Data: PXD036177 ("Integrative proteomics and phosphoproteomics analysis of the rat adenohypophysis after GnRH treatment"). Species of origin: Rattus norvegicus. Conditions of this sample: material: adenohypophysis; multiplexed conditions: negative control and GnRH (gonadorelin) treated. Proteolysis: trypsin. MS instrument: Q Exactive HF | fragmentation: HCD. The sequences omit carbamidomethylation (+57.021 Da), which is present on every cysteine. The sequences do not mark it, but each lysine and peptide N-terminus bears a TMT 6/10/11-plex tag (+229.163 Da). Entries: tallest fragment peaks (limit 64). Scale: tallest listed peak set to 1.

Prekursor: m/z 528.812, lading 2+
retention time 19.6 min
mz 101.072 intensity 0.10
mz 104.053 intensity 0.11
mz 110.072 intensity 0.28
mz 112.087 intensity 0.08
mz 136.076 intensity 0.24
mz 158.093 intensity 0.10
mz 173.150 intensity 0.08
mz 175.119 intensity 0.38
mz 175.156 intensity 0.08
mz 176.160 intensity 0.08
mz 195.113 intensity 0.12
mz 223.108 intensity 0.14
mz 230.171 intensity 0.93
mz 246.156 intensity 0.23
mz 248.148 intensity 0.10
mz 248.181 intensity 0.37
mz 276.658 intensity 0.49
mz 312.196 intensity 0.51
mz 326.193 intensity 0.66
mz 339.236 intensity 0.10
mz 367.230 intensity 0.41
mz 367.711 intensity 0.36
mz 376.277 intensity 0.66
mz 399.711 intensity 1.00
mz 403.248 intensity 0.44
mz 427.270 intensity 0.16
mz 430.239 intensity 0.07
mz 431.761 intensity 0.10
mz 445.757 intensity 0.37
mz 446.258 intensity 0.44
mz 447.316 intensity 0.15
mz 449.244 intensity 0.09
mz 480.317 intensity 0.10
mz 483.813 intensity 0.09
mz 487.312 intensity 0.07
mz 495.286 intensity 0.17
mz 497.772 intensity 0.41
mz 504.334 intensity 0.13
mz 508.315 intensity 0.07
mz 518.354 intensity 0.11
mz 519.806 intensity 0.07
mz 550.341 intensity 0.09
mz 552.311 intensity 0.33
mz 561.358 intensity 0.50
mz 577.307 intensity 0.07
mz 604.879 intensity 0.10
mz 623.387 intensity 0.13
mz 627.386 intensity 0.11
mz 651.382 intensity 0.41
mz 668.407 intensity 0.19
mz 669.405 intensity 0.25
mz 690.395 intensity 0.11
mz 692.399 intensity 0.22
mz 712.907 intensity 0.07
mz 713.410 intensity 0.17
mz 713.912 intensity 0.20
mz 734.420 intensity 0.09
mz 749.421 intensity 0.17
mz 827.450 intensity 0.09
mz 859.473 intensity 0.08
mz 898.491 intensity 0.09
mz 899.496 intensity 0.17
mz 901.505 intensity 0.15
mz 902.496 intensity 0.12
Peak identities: 175.119 = y1, 430.239 = y4, 577.307 = y5, 690.395 = y6, 367.230 = b1, 480.317 = b2, 627.386 = b3, 158.093 = y1-NH3, 339.236 = a1, 519.806 = parent-H2O++, 110.072 = H immonium, 112.087 = R-NH3 immonium, 230.171 = intact tag
Assignment: HIFPASR (0.90)
Mods: only the fixed ones; Elemental formula: C46[13C]4H78N13[15N]O11; Explained intensity: 19%; Bond coverage: 4 of 6; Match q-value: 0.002; Measured neutral mass: 1055.609 Da